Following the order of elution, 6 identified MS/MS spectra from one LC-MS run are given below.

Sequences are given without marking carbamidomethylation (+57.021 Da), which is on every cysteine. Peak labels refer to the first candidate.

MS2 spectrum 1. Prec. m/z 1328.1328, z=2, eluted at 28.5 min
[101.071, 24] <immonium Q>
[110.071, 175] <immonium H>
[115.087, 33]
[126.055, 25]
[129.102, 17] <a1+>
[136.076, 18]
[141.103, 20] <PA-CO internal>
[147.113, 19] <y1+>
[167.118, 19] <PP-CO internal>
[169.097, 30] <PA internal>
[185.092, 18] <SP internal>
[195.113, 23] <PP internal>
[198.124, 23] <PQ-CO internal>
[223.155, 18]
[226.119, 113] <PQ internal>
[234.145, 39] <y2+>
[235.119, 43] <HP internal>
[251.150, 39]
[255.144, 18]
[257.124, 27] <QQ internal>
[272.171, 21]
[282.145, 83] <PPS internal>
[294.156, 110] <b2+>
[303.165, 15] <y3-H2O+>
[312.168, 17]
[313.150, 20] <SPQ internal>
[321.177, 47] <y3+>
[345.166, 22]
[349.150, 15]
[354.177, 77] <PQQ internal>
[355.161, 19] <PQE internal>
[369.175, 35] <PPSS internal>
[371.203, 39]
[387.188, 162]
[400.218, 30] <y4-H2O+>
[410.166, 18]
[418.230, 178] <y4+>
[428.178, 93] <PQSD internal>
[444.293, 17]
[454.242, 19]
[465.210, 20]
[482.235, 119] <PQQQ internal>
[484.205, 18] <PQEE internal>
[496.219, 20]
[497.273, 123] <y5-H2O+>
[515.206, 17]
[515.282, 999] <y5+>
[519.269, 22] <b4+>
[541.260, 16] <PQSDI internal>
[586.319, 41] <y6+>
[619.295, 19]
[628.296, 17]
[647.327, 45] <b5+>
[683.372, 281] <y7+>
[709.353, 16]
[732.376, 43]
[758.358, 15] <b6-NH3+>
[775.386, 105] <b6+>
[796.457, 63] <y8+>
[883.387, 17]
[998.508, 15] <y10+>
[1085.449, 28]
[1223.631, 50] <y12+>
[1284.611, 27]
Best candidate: (+43.01)-IHPQQQPQEESSPQSDIPAPPSSK (prob. 99%)

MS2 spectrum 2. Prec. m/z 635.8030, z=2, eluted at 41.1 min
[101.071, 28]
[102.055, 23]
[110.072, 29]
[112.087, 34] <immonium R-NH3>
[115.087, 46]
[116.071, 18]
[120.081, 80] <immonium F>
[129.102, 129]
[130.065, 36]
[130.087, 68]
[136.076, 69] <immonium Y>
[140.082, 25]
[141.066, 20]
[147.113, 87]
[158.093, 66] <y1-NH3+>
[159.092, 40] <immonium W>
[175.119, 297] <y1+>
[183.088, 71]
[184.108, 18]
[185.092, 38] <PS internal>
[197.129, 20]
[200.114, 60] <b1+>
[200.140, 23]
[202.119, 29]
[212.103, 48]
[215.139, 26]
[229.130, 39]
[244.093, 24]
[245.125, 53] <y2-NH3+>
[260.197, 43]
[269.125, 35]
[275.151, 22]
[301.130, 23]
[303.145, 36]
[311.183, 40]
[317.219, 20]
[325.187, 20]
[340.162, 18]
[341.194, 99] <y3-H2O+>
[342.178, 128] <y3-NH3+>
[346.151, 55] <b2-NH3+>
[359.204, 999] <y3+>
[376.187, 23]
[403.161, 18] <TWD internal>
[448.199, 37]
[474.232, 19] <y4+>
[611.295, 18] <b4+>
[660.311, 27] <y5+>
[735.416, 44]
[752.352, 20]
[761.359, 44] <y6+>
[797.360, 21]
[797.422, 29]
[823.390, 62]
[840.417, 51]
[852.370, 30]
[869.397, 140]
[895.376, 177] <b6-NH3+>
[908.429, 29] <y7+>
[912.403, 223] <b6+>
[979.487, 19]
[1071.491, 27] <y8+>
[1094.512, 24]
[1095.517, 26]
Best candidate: (+43.01)-RYFTWDPSR (prob. 99%)

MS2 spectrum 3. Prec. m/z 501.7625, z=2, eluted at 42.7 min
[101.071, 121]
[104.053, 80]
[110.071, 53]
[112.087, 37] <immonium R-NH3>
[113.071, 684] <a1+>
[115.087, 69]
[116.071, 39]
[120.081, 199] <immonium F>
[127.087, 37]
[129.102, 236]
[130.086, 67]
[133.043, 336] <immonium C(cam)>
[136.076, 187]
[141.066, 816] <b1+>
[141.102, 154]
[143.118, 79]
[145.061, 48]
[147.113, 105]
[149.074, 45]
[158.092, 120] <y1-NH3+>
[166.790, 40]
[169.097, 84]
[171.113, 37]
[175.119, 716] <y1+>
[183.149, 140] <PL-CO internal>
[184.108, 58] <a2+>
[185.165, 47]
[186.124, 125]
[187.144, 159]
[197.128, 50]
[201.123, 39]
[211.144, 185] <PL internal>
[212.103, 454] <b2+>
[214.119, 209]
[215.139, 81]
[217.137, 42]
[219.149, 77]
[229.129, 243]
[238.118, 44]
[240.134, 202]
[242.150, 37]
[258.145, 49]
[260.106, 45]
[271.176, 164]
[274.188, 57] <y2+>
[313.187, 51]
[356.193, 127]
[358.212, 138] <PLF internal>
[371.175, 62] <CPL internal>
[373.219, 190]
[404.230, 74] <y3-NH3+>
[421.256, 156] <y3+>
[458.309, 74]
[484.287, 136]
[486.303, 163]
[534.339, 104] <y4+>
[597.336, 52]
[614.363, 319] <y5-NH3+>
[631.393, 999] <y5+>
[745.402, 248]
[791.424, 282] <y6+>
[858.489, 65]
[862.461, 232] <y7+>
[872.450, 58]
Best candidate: (+43.01)-PACPLFVR (prob. 99%)

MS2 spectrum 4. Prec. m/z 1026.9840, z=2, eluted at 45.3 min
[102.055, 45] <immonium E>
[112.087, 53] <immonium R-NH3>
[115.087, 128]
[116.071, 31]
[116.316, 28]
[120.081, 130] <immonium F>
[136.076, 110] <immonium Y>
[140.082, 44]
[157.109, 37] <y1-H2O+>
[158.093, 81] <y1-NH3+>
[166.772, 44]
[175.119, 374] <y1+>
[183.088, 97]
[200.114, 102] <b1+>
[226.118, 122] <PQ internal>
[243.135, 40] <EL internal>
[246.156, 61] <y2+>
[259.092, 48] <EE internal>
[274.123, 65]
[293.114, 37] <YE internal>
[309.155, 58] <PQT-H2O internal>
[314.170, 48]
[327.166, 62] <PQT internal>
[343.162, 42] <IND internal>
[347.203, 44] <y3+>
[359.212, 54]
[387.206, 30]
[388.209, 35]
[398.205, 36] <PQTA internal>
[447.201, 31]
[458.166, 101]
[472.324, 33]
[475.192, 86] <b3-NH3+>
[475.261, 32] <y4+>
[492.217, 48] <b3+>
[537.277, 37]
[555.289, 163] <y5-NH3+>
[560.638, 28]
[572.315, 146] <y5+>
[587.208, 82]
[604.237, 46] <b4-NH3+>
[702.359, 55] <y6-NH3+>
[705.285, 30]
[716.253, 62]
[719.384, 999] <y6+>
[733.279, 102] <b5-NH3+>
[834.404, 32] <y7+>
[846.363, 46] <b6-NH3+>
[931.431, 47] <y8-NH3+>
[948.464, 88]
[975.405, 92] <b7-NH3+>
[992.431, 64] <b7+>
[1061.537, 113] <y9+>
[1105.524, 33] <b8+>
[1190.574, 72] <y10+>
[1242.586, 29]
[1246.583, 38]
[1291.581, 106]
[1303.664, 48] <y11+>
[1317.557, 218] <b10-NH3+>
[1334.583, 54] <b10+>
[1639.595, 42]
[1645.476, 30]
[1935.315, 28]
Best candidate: (+43.01)-RYEEELEINDFPQTAR (prob. 99%)

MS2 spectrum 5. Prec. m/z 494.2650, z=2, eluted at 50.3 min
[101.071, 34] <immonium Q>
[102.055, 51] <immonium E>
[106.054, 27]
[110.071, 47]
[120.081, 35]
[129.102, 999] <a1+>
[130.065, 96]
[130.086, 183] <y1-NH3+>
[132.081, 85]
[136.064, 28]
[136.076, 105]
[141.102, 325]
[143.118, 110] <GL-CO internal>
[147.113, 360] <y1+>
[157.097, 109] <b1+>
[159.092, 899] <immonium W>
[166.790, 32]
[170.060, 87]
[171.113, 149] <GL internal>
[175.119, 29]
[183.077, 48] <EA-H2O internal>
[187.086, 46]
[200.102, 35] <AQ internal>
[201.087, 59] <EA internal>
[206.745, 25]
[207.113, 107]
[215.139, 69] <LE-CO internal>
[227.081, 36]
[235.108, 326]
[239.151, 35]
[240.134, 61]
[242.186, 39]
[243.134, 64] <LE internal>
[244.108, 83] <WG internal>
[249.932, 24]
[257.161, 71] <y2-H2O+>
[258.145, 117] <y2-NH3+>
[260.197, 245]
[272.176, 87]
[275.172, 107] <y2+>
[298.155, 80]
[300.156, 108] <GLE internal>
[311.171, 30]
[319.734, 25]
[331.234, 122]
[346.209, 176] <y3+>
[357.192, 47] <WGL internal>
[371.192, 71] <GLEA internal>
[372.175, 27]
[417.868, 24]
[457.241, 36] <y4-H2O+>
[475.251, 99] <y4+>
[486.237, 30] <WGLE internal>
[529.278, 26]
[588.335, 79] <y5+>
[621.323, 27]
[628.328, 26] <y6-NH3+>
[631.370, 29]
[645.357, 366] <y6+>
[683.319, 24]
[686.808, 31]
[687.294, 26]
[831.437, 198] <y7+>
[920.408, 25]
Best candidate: (+43.01)-LWGLEAQK (prob. 99%)

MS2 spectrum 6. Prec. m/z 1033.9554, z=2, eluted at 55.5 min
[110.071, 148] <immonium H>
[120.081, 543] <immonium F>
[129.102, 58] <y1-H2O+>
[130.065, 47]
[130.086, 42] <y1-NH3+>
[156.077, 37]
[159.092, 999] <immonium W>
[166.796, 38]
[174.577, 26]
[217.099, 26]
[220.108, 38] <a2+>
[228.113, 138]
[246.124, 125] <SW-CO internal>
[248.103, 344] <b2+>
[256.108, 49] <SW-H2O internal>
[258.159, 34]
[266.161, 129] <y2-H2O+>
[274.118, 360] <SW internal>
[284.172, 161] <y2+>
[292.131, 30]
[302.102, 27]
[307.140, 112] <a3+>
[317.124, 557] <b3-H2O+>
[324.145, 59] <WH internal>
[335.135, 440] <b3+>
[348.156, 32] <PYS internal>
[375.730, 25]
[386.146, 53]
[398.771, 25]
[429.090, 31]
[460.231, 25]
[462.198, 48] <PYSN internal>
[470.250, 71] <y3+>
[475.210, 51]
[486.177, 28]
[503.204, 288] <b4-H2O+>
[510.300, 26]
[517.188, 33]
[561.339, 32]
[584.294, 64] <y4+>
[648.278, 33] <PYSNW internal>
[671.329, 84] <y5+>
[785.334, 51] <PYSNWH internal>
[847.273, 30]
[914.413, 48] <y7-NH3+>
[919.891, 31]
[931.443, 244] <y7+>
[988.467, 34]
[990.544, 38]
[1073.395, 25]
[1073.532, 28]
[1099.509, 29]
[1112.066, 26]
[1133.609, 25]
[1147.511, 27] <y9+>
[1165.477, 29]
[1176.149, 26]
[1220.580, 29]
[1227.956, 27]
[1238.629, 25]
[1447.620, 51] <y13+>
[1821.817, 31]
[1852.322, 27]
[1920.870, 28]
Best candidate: (+43.01)-GFSWVGGGEDTPYSNWHK (prob. 99%)

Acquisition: Taxon: Homo sapiens. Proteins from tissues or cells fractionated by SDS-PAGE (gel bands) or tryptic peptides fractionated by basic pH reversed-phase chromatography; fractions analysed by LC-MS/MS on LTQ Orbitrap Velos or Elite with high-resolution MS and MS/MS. Sample details: clinical group: histologically normal; time: adult; material: monocytes; extract: basic reversed-phase peptide fractionation; method: basic reversed-phase fractionation, LTQ Orbitrap Velos; fraction: 23. Digestion: trypsin. Note that fragmentation was by HCD.